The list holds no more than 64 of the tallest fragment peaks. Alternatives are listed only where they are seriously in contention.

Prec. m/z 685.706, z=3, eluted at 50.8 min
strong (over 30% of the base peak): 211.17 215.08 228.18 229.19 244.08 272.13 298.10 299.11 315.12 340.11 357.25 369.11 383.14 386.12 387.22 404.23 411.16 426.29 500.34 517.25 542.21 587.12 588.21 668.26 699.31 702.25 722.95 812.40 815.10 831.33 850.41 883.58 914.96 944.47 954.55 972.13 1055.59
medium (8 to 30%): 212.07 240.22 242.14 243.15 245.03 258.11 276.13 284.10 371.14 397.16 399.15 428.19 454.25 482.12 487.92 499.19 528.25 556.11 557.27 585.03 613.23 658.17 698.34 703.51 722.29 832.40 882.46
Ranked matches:
1) LNEAAIKLEEIENALQEK | 0.99
Chemical formula: C89H151N23O32
Source protein: ESX secretion system protein YueB (yueB, O32101)
Position in protein: 559-576
Precursor neutral mass: 2054.096 Da
Annotated peaks: 276.13 -> y2 +EK; 404.23 -> y3 +Q; 517.25 -> y4 +L; 588.21 -> y5 +A; 702.25 -> y6 +N; 831.33 -> y7 +E; 944.47 -> y8 +I; 658.17 -> y11 2+ +LEE; 850.41 -> y15 2+; 914.96 -> y16 2+ +E; 228.18 -> b2 +LN; 357.25 -> b3 +E; 428.19 -> b4 +A; 499.19 -> b5 +A; 556.11 -> b10 2+; 613.23 -> b11 2+ +I; 258.11 -> y2-H2O; 528.25 -> y9-H2O 2+; 482.12 -> y12 3+ or b5-NH3; 722.29 -> y12 2+ or b7-H2O; 832.40 -> y7 isotope

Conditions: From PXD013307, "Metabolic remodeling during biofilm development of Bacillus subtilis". In terms of species, the sample is from Bacillus subtilis subsp. subtilis NCIB 3610 = ATCC 6051 = DSM 10. Time-resolved study of metabolic remodeling during pellicle biofilm development in Bacillus subtilis, combining metabolomics, transcriptomics and proteomics. Biofilm cells were sampled at time points from 8 to 32 hours of growth; these runs are proteomic analyses of late biofilm time points. Cell pellets lysed in 6 M guanidine HCl with heating, methanol precipitation, reduction/alkylation (TCEP/CAA) in urea, overnight trypsin digestion, Strata-X desalting; peptides analysed by nanoLC-MS/MS on Orbitrap instruments. The sample: strain: NCIB 3610; material: pellicle biofilm cells; time: 32 h. Enzyme used for proteolysis: trypsin. Fragmentation: HCD. Fragment masses are of low resolution, good to about 0.5 m/z.